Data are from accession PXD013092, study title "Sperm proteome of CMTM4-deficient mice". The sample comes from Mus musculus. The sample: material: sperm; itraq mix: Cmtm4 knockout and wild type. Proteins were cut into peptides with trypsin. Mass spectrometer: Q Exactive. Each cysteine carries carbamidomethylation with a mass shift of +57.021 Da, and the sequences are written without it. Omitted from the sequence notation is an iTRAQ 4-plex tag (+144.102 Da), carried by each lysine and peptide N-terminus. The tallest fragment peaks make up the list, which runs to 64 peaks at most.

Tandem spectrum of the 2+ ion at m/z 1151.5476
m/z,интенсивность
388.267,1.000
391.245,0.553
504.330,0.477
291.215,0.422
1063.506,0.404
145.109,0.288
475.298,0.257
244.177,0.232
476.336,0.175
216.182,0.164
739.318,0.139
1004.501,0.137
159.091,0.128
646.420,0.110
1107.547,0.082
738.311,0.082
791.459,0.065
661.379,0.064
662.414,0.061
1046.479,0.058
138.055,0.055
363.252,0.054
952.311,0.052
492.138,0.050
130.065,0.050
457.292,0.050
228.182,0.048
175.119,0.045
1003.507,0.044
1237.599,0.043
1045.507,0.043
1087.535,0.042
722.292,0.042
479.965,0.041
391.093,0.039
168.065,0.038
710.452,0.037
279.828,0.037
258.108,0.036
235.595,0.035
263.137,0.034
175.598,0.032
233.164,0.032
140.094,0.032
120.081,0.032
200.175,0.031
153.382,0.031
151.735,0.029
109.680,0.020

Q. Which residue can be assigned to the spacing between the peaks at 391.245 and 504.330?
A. gap=113.085; residue=leucine or isoleucine (L/I); residue mass=113.084

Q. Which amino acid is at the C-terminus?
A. K = lysine.

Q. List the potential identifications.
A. VFIWTCDDASGNMWSPK
Assignment confidence: 99%
Other possibilities: none close

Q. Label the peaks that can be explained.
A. immonium F at 120.081, cleaved tag at 145.109, immonium W at 159.091, a1 at 216.182, b1 at 244.177, y1 at 291.215, a2 at 363.252, y2 at 388.267, int CDD at 391.093, b2 at 391.245, y3-H2O at 457.292, y3 at 475.298, a3 at 476.336, int TCDD at 492.138, b3 at 504.330, y4 at 661.379, b5 at 791.459

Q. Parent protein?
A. Protein SEC13 homolog (Sec13, Q9D1M0), residues 240 to 256.

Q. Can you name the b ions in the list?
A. b1, b2, b3 and b5.

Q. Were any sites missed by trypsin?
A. The peptide contains none.

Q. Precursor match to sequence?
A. From the calculated m/z, 1151.5474, an error of +0.2 ppm follows.